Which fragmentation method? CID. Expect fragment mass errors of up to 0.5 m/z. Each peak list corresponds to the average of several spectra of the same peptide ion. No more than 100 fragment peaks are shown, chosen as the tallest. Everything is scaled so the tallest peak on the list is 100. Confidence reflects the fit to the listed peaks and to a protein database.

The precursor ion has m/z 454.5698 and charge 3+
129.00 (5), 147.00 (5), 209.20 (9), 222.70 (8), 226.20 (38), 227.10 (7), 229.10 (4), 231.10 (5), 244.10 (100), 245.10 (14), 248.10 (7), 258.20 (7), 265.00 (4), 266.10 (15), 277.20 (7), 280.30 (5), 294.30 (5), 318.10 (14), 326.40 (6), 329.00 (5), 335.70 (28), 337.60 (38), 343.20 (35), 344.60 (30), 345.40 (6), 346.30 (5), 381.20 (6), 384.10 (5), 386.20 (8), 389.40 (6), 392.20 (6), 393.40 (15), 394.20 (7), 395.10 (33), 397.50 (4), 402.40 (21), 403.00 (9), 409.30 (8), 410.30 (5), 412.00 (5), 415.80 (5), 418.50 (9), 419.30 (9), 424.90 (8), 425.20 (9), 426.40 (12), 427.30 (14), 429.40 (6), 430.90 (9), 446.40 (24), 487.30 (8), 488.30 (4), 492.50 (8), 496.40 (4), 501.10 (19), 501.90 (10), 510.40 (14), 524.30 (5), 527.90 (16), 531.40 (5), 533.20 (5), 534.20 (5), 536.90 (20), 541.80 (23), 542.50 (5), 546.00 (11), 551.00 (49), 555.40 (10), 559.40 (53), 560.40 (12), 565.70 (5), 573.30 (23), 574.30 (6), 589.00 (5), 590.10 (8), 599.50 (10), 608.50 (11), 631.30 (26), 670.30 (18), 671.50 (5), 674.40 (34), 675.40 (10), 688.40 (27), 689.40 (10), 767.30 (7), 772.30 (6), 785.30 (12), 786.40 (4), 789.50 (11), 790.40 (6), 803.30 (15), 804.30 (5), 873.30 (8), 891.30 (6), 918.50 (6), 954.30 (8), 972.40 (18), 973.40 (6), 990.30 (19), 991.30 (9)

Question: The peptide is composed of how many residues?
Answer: It contains 12 residues.

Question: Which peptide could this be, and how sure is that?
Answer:
  KPGYLDDETVPK (confident, 99%)

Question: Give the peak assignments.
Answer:
244.10  y2
343.20  y3
222.70  y4^2
573.30  y5
688.40  y6
344.60  y6^2
803.30  y7
402.40  y7^2
226.20  b2
446.40  b4
559.40  b5
674.40  b6
337.60  b6^2
789.50  b7
395.10  b7^2
918.50  b8
510.40  b9^2
426.40  y4-H2O
427.30  y4-NH3
555.40  y5-H2O
209.20  b2-NH3
266.10  b3-NH3
551.00  b10-H2O^2
599.50  b11-H2O^2
608.50  b11^2 or y11-H2O^2
560.40  b5 iso1
574.30  y5 iso1
675.40  b6 iso1
689.40  y6 iso1
790.40  b7 iso1
804.30  y7 iso1

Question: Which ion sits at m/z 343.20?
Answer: The ion observed at m/z 343.20 is y3. It represents the last 3 residues (VPK), charge 1+.